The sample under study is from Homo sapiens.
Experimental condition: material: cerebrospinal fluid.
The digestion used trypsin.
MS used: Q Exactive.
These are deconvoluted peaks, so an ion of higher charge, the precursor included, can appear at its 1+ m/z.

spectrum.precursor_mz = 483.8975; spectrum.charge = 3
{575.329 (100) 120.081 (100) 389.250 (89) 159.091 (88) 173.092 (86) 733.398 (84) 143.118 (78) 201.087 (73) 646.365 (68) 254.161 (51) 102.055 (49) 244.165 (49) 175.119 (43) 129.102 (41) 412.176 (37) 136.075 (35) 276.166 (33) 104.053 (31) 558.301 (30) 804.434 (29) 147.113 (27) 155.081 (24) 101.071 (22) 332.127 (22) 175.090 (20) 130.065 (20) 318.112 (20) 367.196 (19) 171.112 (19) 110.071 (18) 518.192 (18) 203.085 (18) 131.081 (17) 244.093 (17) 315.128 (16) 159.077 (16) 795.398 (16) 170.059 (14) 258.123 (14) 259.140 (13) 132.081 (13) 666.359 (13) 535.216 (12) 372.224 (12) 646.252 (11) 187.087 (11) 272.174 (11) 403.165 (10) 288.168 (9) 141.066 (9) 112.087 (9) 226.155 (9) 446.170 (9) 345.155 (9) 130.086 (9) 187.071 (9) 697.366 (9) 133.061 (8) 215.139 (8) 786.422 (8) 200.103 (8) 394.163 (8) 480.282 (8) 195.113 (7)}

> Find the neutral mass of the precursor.
Multiplying (m/z − 1.00728) by 3 gives a neutral mass of 1448.671 Da.

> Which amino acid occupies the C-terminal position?
Arginine [R].

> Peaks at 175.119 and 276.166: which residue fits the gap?
Peak-to-peak difference 101.047; matches threonine (T), residue mass 101.048.

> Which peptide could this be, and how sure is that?
AEMADQASAWLTR (confidence 0.99)

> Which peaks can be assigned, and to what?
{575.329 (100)[y4] 120.081 (100)[none] 389.250 (89)[y3] 159.091 (88)[Imm-W] 173.092 (86)[a2] 733.398 (84)[y6] 143.118 (78)[none] 201.087 (73)[b2] 646.365 (68)[y5] 254.161 (51)[none] 102.055 (49)[Imm-E] 244.165 (49)[none] 175.119 (43)[y1] 129.102 (41)[none] 412.176 (37)[none] 136.075 (35)[none] 276.166 (33)[y2] 104.053 (31)[Imm-M] 558.301 (30)[y4-17] 804.434 (29)[y7] 147.113 (27)[none] 155.081 (24)[none] 101.071 (22)[Imm-Q] 332.127 (22)[b3] 175.090 (20)[internal MA-28] 130.065 (20)[none] 318.112 (20)[internal MAD] 367.196 (19)[none] 171.112 (19)[none] 110.071 (18)[none] 518.192 (18)[b5] 203.085 (18)[internal MA] 131.081 (17)[internal AS-28] 244.093 (17)[internal DQ] 315.128 (16)[internal ADQ] 159.077 (16)[internal AS] 795.398 (16)[none] 170.059 (14)[none] 258.123 (14)[internal AW] 259.140 (13)[y2-17] 132.081 (13)[none] 666.359 (13)[none] 535.216 (12)[none] 372.224 (12)[y3-17] 646.252 (11)[b6] 187.087 (11)[none] 272.174 (11)[none] 403.165 (10)[b4] 288.168 (9)[y4^2+] 141.066 (9)[internal AS-18] 112.087 (9)[Imm-R-17] 226.155 (9)[none] 446.170 (9)[internal MADQ] 345.155 (9)[internal SAW] 130.086 (9)[none] 187.071 (9)[internal AD] 697.366 (9)[none] 133.061 (8)[none] 215.139 (8)[internal LT] 786.422 (8)[y7-18] 200.103 (8)[internal QA] 394.163 (8)[none] 480.282 (8)[none] 195.113 (7)[none]}